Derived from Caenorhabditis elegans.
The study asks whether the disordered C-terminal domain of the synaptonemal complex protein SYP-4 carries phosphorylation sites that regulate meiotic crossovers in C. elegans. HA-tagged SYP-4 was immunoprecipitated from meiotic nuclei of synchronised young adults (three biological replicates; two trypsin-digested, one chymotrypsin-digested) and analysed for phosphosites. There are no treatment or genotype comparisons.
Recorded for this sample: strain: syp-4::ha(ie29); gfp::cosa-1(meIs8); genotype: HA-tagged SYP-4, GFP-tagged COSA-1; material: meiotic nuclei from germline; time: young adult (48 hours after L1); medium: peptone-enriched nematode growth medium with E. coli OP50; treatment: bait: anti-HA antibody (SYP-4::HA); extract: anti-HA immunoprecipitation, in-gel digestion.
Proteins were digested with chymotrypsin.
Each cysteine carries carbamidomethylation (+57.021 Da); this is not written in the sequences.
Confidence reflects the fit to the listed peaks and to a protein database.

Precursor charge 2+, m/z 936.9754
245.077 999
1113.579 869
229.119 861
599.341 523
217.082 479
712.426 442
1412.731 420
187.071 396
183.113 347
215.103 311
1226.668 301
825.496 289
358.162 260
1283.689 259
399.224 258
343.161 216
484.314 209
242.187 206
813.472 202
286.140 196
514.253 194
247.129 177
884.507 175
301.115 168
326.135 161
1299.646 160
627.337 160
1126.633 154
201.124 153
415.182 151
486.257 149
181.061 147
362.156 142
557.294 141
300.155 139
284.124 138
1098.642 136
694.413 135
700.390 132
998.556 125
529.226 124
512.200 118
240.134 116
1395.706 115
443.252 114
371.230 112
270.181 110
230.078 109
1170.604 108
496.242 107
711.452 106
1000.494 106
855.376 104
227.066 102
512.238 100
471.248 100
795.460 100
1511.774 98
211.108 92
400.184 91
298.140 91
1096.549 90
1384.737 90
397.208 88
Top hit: IKIEDITANDLGEVDEV
Posterior probability: 99%
Modified residues: none
Theoretical neutral mass: 1871.9364 Da
Precursor mass error: -0.1 ppm
Share of listed intensity explained: 72%
Cleavages seen: 13 of 16
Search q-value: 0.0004
Specificity: one end was not made by the enzyme
Order not shown by the fragments: I1-K2, I3-E4, E16-V17
Marked peaks:
245.077 999 [internal-ED]
1113.579 869 [b10]
229.119 861 [y2-H2O]
599.341 523 [b5]
217.082 479 [internal-ED-CO]
712.426 442 [b6]
1412.731 420 [b13]
187.071 396 [internal-GE]
183.113 347 [?]
215.103 311 [internal-VD]
1226.668 301 [b11]
825.496 289 [?]
358.162 260 [internal-IED]
1283.689 259 [b12]
399.224 258 [internal-LGEV]
343.161 216 [internal-NDL]
484.314 209 [b4]
242.187 206 [b2]
813.472 202 [b7]
286.140 196 [internal-DLG]
514.253 194 [?]
247.129 177 [y2]
884.507 175 [b8]
301.115 168 [internal-AND]
326.135 161 [?]
1299.646 160 [?]
627.337 160 [?]
1126.633 154 [?]
201.124 153 [?]
415.182 151 [internal-DLGE]
486.257 149 [internal-KIED]
181.061 147 [?]
362.156 142 [y3]
557.294 141 [b10++]
300.155 139 [internal-LGE]
284.124 138 [?]
1098.642 136 [?]
694.413 135 [b6-H2O]
700.390 132 [?]
998.556 125 [b9]
529.226 124 [?]
512.200 118 [?]
240.134 116 [?]
1395.706 115 [b13-NH3]
443.252 114 [?]
371.230 112 [internal-KIE]
270.181 110 [?]
230.078 109 [internal-ND]
1170.604 108 [?]
496.242 107 [?]
711.452 106 [?]
1000.494 106 [?]
855.376 104 [?]
227.066 102 [internal-ED-H2O]
512.238 100 [?]
471.248 100 [internal-IEDI]
795.460 100 [b7-H2O]
1511.774 98 [?]
211.108 92 [?]
400.184 91 [internal-NDLG]
298.140 91 [?]
1096.549 90 [b10-NH3]
1384.737 90 [a13]
397.208 88 [?]